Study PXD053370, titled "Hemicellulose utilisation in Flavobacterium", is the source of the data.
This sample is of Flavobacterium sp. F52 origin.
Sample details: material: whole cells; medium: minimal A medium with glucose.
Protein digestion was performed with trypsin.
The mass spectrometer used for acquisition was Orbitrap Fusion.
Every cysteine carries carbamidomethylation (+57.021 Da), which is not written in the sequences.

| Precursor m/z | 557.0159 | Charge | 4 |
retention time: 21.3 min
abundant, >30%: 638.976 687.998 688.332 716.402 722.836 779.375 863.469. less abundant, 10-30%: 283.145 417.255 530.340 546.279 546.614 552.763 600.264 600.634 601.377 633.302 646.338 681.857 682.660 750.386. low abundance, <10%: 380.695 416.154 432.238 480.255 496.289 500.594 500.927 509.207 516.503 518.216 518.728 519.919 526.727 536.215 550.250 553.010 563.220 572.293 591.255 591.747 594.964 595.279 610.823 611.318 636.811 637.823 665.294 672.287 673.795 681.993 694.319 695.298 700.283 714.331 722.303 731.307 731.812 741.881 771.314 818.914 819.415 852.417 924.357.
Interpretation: YFDYHHAANDKFDAINKR 99%
Error: -4.7 ppm; Bonds covered: 14 of 17; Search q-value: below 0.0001; Source protein: Carboxypeptidase Q (NU08_3908, A0A444VUU4); Measured neutral mass: 2224.034 Da; Residues the ladder does not order: N9-D10, N16-R18
Fragment annotation:
mz,ion
283.15,a2
416.15,DYH internal
417.26,y3
432.24,y7^2+
496.29,y8^2+
500.59,y13^3+
500.93,y13^3+ isotope
530.34,y4
546.28,y14^3+
546.61,y14^3+ isotope
552.76,parent-NH3^4+
553.01,parent-NH3^4+ isotope
563.22,FDYH internal
600.63,y15^3+
601.38,y5
610.82,y10^2+
637.82,y11-NH3^2+
638.98,y16^3+
646.34,y11^2+
681.86,y12^2+
688.00,y17^3+
688.33,y17^3+ isotope
716.40,y6
750.39,y13^2+
818.91,y14^2+
819.42,y14^2+ isotope
863.47,y7